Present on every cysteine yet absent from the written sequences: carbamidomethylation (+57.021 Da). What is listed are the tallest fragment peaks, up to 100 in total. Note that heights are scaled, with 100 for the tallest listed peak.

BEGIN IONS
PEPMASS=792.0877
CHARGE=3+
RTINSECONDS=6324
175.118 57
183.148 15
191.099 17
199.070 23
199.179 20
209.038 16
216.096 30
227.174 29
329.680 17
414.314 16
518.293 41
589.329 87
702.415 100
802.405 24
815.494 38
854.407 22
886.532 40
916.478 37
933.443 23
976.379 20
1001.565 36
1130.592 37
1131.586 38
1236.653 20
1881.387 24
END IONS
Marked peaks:
175.118 y1 +R
518.293 y4 +LTE
589.329 y5 +A
702.415 y6 +L
815.494 y7 +L
886.532 y8 +A
1001.565 y9 +D
1130.592 y10 +E
227.174 b2 +IL
916.478 b9
1131.586 b11 +SQ
199.179 a2
216.096 int(SQ)
Call: ILLM[Oxidation]GGSVESQLEDALLALTER - confident
Error: -2.0 ppm; Intensity explained: 71%; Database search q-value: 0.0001; Protein match: Phosphate-specific transport system accessory protein PhoU (phoU, A0A0K2GJG8); Protein positions: 16-37; Species: Nitrospira moscoviensis; Precursor neutral mass: 2373.241 Da; Order not shown by the fragments: L3-E9, S10-Q11, L19-E21

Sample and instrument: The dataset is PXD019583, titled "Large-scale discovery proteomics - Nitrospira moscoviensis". The sample was prepared from Nitrospira moscoviensis. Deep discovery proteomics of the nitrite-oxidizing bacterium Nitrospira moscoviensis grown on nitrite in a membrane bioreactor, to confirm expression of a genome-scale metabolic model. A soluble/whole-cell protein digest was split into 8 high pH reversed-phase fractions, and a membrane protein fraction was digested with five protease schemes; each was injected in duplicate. Digested with trypsin. The experiment used Q Exactive as its mass spectrometer.